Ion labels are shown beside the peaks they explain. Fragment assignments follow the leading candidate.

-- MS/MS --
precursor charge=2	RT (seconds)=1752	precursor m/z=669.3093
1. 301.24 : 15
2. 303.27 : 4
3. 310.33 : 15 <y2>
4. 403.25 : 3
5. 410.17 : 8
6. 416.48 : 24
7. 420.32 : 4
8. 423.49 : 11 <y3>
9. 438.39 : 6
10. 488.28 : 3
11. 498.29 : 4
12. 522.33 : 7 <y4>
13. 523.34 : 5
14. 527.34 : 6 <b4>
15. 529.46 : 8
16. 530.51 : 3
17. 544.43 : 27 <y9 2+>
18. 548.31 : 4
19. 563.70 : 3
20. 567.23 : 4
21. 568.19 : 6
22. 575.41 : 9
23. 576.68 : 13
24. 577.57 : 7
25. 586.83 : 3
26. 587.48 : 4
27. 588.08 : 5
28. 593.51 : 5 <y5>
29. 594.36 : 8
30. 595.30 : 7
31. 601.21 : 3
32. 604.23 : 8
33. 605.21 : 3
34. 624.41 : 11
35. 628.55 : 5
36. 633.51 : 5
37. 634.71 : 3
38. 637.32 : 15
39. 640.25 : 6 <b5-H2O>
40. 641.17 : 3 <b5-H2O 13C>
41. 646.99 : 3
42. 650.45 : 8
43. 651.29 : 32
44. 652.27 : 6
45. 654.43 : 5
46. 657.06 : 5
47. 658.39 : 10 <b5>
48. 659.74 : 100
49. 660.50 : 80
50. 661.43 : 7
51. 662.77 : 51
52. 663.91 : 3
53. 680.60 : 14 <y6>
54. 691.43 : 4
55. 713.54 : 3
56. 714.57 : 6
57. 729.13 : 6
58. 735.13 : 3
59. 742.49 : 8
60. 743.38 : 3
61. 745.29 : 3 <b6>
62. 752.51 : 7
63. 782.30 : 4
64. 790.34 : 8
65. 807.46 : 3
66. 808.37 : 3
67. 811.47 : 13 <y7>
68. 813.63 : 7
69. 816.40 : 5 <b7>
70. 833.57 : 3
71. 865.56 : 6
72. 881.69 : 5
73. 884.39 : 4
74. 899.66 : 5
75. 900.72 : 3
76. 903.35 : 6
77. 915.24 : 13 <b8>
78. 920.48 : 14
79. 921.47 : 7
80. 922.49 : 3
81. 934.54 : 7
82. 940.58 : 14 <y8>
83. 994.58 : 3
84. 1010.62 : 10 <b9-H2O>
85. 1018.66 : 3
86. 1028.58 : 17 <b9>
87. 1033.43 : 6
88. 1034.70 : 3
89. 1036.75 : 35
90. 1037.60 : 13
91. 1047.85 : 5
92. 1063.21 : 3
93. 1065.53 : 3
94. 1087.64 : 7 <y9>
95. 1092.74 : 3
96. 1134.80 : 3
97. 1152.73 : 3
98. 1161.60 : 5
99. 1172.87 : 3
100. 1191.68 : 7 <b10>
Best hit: YSM(+15.99)EMSAVIYK
Conf.: 99%
Next best: nothing close
Chemical formula: C59H92N12O19S2
Calculated mass: 1336.6043 Da
Explained intensity: 21%
Cleavages seen: 9 of 10
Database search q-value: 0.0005
Precursor neutral mass: 1336.604 Da

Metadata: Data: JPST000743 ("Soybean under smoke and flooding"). Conditions of this sample: organism: Glycine max. Digestion was done with trypsin. Note that the instrument was LTQ Orbitrap. Fragments were measured at unit resolution, so match them within 0.5 m/z.